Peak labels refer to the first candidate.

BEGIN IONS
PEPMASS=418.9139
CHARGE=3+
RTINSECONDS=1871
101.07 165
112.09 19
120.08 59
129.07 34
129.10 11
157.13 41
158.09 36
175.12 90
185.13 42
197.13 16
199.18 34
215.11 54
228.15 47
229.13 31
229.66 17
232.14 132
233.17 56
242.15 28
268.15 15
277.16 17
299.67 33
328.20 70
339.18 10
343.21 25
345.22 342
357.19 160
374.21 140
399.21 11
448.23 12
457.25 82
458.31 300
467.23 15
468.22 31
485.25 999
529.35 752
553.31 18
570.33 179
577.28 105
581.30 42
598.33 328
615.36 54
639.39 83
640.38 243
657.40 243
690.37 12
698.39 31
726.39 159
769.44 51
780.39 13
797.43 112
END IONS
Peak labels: 101.07 = immonium Q, 112.09 = immonium R-NH3, 157.13 = internal-AI-CO, 158.09 = y1-NH3, 175.12 = y1, 185.13 = internal-AI, 215.11 = y2-NH3, 228.15 = b2, 229.66 = y4 2+, 232.14 = y2, 242.15 = internal-QL, 299.67 = b5 2+, 328.20 = y3-NH3, 339.18 = b3-H2O, 345.22 = y3, 357.19 = b3, 399.21 = b7 2+, 457.25 = a4, 458.31 = y4, 467.23 = b4-H2O, 468.22 = b4-NH3, 485.25 = b4, 529.35 = y5, 570.33 = a5, 581.30 = b5-NH3, 598.33 = b5, 640.38 = y6-NH3, 657.40 = y6, 698.39 = a6, 726.39 = b6, 797.43 = b7
Putative IDs:
1. RAEQLQAIIGR (very high)
Elemental formula: C53H95N19O16 | Precursor error: -0.4 ppm | Matched intensity: 86% | Bond coverage: 9 of 10 | Protein's organism: Sordaria macrospora | Stretches of unproven order: R1-A2

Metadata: The sample was prepared from Sordaria macrospora. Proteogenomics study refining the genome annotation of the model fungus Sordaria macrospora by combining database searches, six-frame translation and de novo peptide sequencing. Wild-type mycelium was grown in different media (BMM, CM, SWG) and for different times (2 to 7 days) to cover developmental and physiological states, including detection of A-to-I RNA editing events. Proteolytic enzyme: trypsin.